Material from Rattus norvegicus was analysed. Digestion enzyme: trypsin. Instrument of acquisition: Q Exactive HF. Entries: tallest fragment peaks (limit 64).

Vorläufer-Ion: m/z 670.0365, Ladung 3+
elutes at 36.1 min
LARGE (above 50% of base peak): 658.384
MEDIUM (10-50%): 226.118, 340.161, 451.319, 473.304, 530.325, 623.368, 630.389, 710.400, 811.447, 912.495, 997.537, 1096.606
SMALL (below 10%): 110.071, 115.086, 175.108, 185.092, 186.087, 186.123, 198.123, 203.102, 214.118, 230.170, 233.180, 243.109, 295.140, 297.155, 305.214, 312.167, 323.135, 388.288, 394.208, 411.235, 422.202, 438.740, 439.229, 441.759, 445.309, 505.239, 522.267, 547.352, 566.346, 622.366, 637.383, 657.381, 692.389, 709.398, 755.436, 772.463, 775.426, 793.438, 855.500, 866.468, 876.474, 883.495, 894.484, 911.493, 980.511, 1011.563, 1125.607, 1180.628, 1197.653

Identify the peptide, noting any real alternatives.
1) [+304.2071]-PAGQPQNVTTSGDK[+304.2071] (confident, 99%)

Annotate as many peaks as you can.
y1 451.319, y2 566.346, y3 623.368, y4 710.400, y5 811.447, y6 912.495, y7 1011.563, y8 1125.607, b2 473.304, b3 530.325, b4 658.384, b5 755.436, b6 883.495, b7 997.537, b8 1096.606, b9 1197.653, y4-H2O 692.389, y5-H2O 793.438, y6-H2O 894.484, b6-NH3 866.468, b7-NH3 980.511, b9-NH3 1180.628, a2 445.309, a4 630.389, a6 855.500, internal TT-CO 175.108, internal TT-H2O 185.092, internal GQ 186.087, internal NV-CO 186.123, internal QP-CO 198.123, internal TT 203.102, internal NV 214.118, internal QP 226.118, internal QN 243.109, internal PQN 340.161, internal PQNV 439.229, intact tag 305.214

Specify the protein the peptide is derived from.
ADP-ribosylation factor GTPase-activating protein 1 (Arfgap1, Q62848), residues 149 to 162.

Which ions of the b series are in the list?
b2, b3, b4, b5, b6, b7, b8 and b9.

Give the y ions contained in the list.
y1, y2, y3, y4, y5, y6, y7 and y8.

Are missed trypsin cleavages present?
Missed sites: 0.